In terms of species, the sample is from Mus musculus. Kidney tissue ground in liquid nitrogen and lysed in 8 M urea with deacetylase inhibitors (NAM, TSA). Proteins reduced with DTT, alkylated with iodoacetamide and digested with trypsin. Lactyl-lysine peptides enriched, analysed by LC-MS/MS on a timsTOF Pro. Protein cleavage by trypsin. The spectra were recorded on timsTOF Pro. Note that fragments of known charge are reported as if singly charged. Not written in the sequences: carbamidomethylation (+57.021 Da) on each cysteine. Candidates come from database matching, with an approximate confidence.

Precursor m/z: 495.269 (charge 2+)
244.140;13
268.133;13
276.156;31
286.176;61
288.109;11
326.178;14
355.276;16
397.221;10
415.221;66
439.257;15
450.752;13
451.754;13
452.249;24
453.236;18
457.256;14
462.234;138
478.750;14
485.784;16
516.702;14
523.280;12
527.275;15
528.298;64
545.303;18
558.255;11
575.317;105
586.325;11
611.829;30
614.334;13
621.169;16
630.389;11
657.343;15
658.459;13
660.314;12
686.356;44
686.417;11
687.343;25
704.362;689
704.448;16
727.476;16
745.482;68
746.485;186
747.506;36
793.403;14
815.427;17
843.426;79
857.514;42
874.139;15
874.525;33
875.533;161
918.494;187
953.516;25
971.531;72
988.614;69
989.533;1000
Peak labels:
| m/z | ion |
|---|---|
| 276.156 | y_2 |
| 462.234 | y_3 |
| 575.317 | y_4 |
| 704.362 | y_5 |
| 918.494 | y_6 |
| 286.176 | b_2 |
| 415.221 | b_3 |
| 528.298 | b_4 |
| 843.426 | b_6 |
| 686.356 | y_5-H2O |
| 815.427 | a_6 |
| 989.533 | precursor |
| 558.255 | internal ELWE |
Plausible peptides:
- AK(hib)ELWEK, probability 0.90
Calculated mass: 988.5229 Da | Backbone bonds with an ion: 6 of 6 | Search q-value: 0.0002 | Taxon: Mus musculus | Neutral mass: 988.523 Da | Stretches of unproven order: none